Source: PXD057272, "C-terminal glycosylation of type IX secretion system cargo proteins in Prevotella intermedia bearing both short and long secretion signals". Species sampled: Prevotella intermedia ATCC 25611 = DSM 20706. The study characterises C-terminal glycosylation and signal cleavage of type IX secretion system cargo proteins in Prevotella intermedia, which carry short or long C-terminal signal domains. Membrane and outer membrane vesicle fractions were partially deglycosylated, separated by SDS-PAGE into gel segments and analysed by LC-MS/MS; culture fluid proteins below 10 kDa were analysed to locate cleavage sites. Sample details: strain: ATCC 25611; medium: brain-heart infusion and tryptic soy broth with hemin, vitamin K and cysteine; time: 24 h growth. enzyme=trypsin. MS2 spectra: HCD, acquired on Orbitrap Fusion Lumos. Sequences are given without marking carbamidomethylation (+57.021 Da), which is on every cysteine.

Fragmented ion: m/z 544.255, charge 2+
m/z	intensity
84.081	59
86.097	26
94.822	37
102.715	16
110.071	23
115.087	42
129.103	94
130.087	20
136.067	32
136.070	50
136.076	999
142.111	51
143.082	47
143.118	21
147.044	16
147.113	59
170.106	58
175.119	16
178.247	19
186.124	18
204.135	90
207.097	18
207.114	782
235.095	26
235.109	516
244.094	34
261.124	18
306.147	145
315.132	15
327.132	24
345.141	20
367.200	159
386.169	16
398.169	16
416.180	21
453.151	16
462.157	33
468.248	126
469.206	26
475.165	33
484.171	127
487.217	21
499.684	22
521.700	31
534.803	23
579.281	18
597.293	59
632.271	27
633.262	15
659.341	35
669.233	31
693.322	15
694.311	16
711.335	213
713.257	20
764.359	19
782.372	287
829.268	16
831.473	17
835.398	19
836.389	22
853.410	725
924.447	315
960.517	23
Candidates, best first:
- YAAANETYGK - 99%
Formula: C48H70N12O17
Theoretical neutral mass: 1086.4982 Da
Matched intensity: 84%
Bonds covered: 9 of 9
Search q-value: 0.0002
Order not fixed by the main ion series: none
Ions assigned:
84.081	59	immonium K-NH3
86.097	26	unknown
94.822	37	unknown
102.715	16	unknown
110.071	23	unknown
115.087	42	int. AA-CO
129.103	94	y_1-H2O
130.087	20	y_1-NH3
136.067	32	unknown
136.070	50	unknown
136.076	999	immonium Y
142.111	51	unknown
143.082	47	int. AA
143.118	21	unknown
147.044	16	unknown
147.113	59	y_1
170.106	58	unknown
175.119	16	unknown
178.247	19	unknown
186.124	18	y_2-H2O
204.135	90	y_2
207.097	18	unknown
207.114	782	a_2
235.095	26	unknown
235.109	516	b_2
244.094	34	int. NE
261.124	18	unknown
306.147	145	b_3
315.132	15	int. ANE
327.132	24	int. NET-H2O
345.141	20	int. NET
367.200	159	y_3
386.169	16	int. AANE
398.169	16	unknown
416.180	21	int. ANET
453.151	16	unknown
462.157	33	unknown
468.248	126	y_4
469.206	26	unknown
475.165	33	unknown
484.171	127	unknown
487.217	21	unknown
499.684	22	unknown
521.700	31	unknown
534.803	23	unknown
579.281	18	y_5-H2O
597.293	59	y_5
632.271	27	unknown
633.262	15	unknown
659.341	35	unknown
669.233	31	unknown
693.322	15	y_6-H2O
694.311	16	y_6-NH3
711.335	213	y_6
713.257	20	unknown
764.359	19	y_7-H2O
782.372	287	y_7
829.268	16	unknown
831.473	17	unknown
835.398	19	y_8-H2O
836.389	22	y_8-NH3
853.410	725	y_8
924.447	315	y_9
960.517	23	unknown